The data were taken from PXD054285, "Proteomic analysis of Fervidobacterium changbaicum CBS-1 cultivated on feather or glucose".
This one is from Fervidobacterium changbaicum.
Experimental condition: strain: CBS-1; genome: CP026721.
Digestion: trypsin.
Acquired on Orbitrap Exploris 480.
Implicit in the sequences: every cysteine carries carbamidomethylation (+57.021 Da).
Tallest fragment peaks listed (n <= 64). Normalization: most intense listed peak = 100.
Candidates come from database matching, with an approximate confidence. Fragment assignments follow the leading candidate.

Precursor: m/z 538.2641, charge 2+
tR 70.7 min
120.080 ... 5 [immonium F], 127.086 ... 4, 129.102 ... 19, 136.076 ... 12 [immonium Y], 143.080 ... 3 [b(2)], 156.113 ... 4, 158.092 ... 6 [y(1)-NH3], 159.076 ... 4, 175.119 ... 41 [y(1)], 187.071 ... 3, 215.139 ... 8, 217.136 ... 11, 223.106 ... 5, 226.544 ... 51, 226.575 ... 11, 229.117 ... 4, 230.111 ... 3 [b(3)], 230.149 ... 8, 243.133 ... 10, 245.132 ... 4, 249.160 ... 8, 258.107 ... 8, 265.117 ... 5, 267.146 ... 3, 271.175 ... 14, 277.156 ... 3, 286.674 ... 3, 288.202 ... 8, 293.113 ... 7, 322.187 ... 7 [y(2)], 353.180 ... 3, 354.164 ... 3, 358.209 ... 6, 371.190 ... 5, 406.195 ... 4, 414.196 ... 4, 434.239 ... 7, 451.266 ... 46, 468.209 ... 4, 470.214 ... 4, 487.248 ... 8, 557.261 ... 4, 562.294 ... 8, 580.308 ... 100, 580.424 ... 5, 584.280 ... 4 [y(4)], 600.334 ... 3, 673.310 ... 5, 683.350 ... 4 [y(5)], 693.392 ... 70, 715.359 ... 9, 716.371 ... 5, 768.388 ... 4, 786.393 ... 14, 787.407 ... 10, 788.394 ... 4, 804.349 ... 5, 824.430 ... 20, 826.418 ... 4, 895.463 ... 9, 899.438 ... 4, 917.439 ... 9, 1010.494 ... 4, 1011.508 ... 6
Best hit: AASYVFDFR
Certainty: strong, 90%
Modifications: none | Chemical formula: C51H70N12O14 | Calculated monoisotopic mass: 1074.5134 Da | Error: +0.2 ppm | Intensity explained: 12% | Species: Fervidobacterium changbaicum | Measured neutral mass: 1074.514 Da | Residues the ladder does not order: F6-D7
Probable second peptide in the scan: TKQEIDAMIEYIR/3 at m/z 537.28, with b(2) = 230.149, y(2) = 288.202, b(3) = 358.209, y(3) = 451.266, b(4) = 487.248, y(4) = 580.308, b(5) = 600.334, y(5) = 693.392, b(6) = 715.359, b(7) = 786.393, y(6) = 824.430, y(7) = 895.463, b(8) = 917.439, y(8) = 1010.494